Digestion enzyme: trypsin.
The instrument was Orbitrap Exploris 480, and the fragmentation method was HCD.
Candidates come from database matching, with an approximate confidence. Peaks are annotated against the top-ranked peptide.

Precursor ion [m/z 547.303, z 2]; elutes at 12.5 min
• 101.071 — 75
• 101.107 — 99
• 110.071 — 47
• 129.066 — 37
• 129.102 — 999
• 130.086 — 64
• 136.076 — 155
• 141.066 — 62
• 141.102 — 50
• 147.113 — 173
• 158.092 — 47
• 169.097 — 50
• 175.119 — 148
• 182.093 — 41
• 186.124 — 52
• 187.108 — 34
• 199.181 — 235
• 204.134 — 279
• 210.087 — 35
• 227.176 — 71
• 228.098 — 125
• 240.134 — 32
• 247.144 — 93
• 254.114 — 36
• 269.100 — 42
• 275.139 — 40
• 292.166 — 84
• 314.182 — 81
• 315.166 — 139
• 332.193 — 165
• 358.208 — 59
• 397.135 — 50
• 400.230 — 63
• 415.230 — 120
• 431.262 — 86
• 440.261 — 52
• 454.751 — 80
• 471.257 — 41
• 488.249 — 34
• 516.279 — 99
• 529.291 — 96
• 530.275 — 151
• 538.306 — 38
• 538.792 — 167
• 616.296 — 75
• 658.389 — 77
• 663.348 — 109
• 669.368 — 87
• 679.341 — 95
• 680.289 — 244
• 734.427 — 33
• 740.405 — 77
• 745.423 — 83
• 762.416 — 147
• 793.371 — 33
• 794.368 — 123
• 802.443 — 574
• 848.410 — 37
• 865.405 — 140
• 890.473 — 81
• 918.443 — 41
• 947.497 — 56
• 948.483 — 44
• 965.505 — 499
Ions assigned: 147.113 [y1 +K] | 204.134 [y2 +G] | 332.193 [y3 +Q] | 431.262 [y4 +V] | 658.389 [y7 +GGL] | 745.423 [y8 +S] | 802.443 [y9 +G] | 965.505 [y10 +Y] | 292.166 [b2 +KY] | 663.348 [b7] | 762.416 [b8 +V] | 890.473 [b9 +Q] | 947.497 [b10 +G] | 129.102 [y1-H2O] | 130.086 [y1-NH3] | 186.124 [y2-H2O] | 187.108 [y2-NH3] | 314.182 [y3-H2O] | 315.166 [y3-NH3] | 948.483 [y10-NH3] | 275.139 [b2-NH3] | 101.107 [a1] | 538.792 [precursor-NH3(2+)] | 101.071 [imm Q] | 136.076 [imm Y]
Peptide call: KYGSGGLVQGK
Match confidence: firm, 99%
Modifications: none; Monoisotopic mass: 1092.5928 Da; Intensity explained: 59%; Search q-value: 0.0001; Measured neutral mass: 1092.591 Da; Order not shown by the fragments: G5-L7